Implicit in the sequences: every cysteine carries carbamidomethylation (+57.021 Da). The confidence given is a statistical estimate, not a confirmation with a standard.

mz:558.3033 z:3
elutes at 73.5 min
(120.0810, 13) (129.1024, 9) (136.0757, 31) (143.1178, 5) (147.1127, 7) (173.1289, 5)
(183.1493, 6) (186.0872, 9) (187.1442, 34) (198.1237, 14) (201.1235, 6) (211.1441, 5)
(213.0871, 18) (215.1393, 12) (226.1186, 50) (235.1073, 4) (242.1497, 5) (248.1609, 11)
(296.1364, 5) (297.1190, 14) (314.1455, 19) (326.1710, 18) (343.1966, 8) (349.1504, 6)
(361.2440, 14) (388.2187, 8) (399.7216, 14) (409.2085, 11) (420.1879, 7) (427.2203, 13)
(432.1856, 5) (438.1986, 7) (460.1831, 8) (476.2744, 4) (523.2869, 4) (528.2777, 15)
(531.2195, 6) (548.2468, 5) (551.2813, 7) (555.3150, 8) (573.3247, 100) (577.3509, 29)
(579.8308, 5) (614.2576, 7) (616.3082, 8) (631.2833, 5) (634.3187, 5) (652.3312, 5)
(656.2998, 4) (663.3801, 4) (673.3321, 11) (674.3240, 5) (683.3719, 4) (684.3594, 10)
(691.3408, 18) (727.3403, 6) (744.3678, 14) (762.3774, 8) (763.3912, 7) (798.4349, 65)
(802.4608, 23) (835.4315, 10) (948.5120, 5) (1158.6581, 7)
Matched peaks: 129.1024 [y1-H2O] | 136.0757 [imm Y] | 147.1127 [y1] | 183.1493 [internal IP-CO] | 186.0872 [internal QG] | 187.1442 [a2] | 198.1237 [internal PQ-CO] | 211.1441 [internal IP] | 213.0871 [internal PD] | 215.1393 [b2] | 226.1186 [internal PQ] | 235.1073 [internal YA] | 242.1497 [internal IQ] | 248.1609 [y2] | 314.1455 [internal QGQ] | 326.1710 [b3-NH3] | 343.1966 [b3] | 349.1504 [internal GQY] | 361.2440 [y3] | 399.7216 [y7++] | 420.1879 [internal GQYA] | 427.2203 [internal PDLT] | 438.1986 [internal PQPD] | 476.2744 [y4] | 528.2777 [b5] | 551.2813 [internal PQPDL] | 555.3150 [y5-H2O] | 573.3247 [y5] | 652.3312 [internal PQPDLT] | 673.3321 [b6-H2O] | 683.3719 [y6-H2O] | 684.3594 [y6-NH3] | 691.3408 [b6] | 744.3678 [b7-H2O] | 762.3774 [b7] | 798.4349 [y7]
Proposed peptides:
1) TIQGQYAIPQPDLTK [almost certain]
PTMs: none | Explained intensity: 72% | Backbone bonds with an ion: 11 of 14 | Taxon: Homo sapiens

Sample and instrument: The sample derives from Homo sapiens. Conditions of this sample: material: cultured cells; fraction: HILIC fraction 11. Peptides were fragmented with HCD.